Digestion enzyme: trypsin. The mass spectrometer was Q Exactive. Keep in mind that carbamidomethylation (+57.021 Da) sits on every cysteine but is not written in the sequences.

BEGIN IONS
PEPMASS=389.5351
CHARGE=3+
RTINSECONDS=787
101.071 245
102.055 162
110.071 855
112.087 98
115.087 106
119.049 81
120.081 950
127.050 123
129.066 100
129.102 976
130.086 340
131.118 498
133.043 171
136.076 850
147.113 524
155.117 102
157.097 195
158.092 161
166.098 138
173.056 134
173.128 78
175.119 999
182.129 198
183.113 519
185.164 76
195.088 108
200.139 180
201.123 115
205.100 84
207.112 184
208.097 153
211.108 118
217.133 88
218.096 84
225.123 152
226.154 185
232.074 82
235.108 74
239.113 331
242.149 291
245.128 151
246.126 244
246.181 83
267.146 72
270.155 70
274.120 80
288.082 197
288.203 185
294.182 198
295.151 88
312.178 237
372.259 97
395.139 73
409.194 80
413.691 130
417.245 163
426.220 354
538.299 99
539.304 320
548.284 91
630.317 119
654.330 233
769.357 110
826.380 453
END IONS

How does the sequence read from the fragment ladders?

Precursor: m/z 389.5351; charge: 3+; neutral mass: 1165.583 Da.

The y series goes from the C-terminus, and its starting value is water plus a proton (19.018):
y1 175.119: +156.101 = R
y2 312.178: +137.059 = H
y3 426.220: +114.042 = N
y4 539.304: +113.084 = L/I
y5 654.330: +115.026 = D
y6 769.357: +115.027 = D
y7 826.380: +57.023 = G
Subtract the last y ion from the whole peptide (MH+): 340.21 = an open gap

Putting the steps together: <340.21>GDDLNHR. This is not a full sequence. L is written for L/I.

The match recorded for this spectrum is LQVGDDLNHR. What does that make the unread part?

340.21 = LQV (calculated 340.211)
Its calculated mass is 1165.584 Da, and the precursor gives 1165.583.

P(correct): 99%
Matched peaks:
y1	175.12
imm. H	110.07
y7	826.38
y3	426.22
y4	539.30
b2	242.15
imm. Q	101.07
y2	312.18
y5	654.33
internal-GDD	288.08
y1-NH3	158.09
b2-NH3	225.12
y7^2	413.69
y6	769.36
imm. R-NH3	112.09
y2-NH3	295.15
y3-NH3^2	205.10
y3-NH3	409.19
y4^2	270.16